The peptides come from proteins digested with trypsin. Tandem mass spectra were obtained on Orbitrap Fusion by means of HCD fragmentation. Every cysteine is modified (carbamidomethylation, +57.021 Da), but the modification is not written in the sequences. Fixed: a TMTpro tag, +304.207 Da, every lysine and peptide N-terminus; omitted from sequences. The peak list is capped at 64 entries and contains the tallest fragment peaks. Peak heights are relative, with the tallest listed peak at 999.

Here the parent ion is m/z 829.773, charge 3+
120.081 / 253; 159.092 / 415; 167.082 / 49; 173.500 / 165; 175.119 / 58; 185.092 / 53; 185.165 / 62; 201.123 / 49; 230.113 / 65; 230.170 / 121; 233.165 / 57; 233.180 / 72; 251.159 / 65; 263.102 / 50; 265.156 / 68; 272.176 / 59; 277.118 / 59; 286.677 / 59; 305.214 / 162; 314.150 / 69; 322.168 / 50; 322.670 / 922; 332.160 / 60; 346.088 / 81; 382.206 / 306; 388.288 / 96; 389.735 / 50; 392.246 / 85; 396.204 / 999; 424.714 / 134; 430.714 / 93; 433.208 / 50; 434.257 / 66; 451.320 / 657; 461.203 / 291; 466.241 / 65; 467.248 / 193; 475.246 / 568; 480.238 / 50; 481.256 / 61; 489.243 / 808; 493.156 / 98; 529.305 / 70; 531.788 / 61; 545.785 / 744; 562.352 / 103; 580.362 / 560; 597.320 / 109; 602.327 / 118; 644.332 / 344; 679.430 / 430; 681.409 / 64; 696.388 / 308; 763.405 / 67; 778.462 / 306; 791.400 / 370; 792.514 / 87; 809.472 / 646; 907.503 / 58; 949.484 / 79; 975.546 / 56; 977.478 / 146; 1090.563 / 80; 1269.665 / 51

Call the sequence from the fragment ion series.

From precursor m/z 829.773 and charge 3+, the neutral mass comes to 2486.297 Da.

From the C-terminus, the y series, with water plus one proton (19.018) as its origin:
y1 451.320: +432.302 = K(+304.21)
y2 580.362: +129.042 = E
y3 679.430: +99.068 = V
y4 792.514: +113.084 = L/I
Interval from the last y ion to the full peptide (MH+): 1694.79 = residues left unassigned

We read the b series from the N-terminus, starting from a proton (1.007):
b1 392.246: +391.239 = S with the terminal +304.21
b2 529.305: +137.059 = H
b3 644.332: +115.027 = D
b4 791.400: +147.068 = F
b5 977.478: +186.078 = W
b6 1090.563: +113.085 = L/I

The complement of y 792.514 lies 605.23 from b 1090.563: residues left unassigned

That gives SHDFWL[605.23 Da]LVEK; these steps do not settle the rest. Read L as L or I.

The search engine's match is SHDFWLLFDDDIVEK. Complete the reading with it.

605.23: LFDDD, 605.233 by calculation
Calculated mass 2486.298 Da; observed 2486.297 Da.

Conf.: 99%
Annotation:
F immonium 120.081
W immonium 159.092
int(DF) 263.102
b(2) 2+ 265.156
whole tag 305.214
b(3) 2+ 322.670
int(DDD) 346.088
b(1) 392.246
b(4) 2+ 396.204
y(1) 451.320
b(5)-H2O 2+ 480.238
b(5) 2+ 489.243
int(FDDD) 493.156
b(2) 529.305
b(6) 2+ 545.785
y(2)-H2O 562.352
y(2) 580.362
b(7) 2+ 602.327
b(3) 644.332
y(3) 679.430
a(4) 763.405
b(4) 791.400
y(4) 792.514
a(5) 949.484
b(5) 977.478
b(6) 1090.563